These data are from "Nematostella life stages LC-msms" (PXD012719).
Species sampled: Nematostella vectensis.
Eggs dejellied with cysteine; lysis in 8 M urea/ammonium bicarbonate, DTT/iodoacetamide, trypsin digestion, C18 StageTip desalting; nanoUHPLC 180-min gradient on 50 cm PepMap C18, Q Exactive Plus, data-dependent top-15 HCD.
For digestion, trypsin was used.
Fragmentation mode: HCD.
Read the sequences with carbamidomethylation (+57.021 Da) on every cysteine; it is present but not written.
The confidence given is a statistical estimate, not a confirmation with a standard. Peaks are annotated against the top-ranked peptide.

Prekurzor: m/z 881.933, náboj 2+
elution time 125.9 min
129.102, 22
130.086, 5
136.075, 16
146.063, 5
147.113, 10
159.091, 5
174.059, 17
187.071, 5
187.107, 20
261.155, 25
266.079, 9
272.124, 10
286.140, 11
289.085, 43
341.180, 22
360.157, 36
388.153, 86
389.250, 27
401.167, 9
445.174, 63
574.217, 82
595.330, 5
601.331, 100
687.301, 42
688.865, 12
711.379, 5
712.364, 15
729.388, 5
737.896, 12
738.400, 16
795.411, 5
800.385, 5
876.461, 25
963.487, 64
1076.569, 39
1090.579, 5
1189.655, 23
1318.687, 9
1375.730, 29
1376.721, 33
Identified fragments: 129.102 y1-H2O, 130.086 y1-NH3, 146.063 a1, 147.113 y1, 174.059 b1, 187.071 internal GE, 187.107 y2-NH3, 261.155 y3, 272.124 internal DVG, 286.140 internal VGE, 289.085 b2, 341.180 internal PDK, 360.157 a3, 388.153 b3, 389.250 y4, 401.167 internal DVGE, 445.174 b4, 574.217 b5, 595.330 y11^2, 601.331 y6, 687.301 b6, 711.379 y7-H2O, 712.364 y7-NH3, 729.388 y7, 737.896 y14^2, 738.400 y14^2 isotope, 795.411 y15^2, 800.385 b7, 876.461 y8, 963.487 y9, 1076.569 y10, 1189.655 y11, 1318.687 y12, 1375.730 y13
Top candidate: (ac)-MDVGELLSFQPDKGGK
P(correct): 90%
Chemical formula: C77H123N19O26S
Monoisotopic mass: 1761.8607 Da
Share of listed intensity explained: 92%
Bond coverage: 13 of 15
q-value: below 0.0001
Source protein: Beta-catenin-like protein 1 (NEMVEDRAFT_v1g186817, A7S818)
Residues: 1-16
Taxon: Nematostella vectensis
Residues the ladder does not order: P11-D12